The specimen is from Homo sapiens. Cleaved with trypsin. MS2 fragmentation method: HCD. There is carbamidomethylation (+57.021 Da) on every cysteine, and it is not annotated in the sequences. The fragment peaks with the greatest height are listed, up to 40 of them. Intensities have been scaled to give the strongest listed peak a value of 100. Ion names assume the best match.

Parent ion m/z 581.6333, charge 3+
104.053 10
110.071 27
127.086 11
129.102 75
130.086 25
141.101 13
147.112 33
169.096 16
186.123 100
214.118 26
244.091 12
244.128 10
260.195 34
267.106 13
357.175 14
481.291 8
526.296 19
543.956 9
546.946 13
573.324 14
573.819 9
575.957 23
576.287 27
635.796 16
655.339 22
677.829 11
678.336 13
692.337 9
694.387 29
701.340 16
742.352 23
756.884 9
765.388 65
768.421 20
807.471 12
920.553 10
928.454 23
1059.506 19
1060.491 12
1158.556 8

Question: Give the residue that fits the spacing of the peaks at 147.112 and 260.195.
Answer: Observed 113.083, residue mass 113.084, matched to leucine or isoleucine (L/I).

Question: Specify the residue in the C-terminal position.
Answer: K, lysine.

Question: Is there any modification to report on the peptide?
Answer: None to report.

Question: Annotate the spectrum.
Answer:
ion	m/z
y1 +K	147.112
y2 +I	260.195
y4 +HE	526.296
y5 +E	655.339
y6 +I	768.421
y7 +C	928.454
y9 +VM	1158.556
y11²⁺ +DK	701.340
y12²⁺ +K	765.388
b2 +NV	214.118
b11²⁺	677.829
b12²⁺ +E	742.352
y1-H2O	129.102
y1-NH3	130.086
y11-H2O²⁺	692.337
y12-NH3²⁺	756.884
a2	186.123
parent-NH3³⁺	575.957
int(KD)	244.128
int(EH)	267.106
imm(M)	104.053
imm(H)	110.071
parent-NH3³⁺ 13C	576.287
b11²⁺ 13C	678.336

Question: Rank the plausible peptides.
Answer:
* NVKDKVMCIEHEIK - 99%

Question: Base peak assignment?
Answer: m/z 186.123 is assigned as a2, that is, the first 2 residues (NV), charge 1+, minus CO.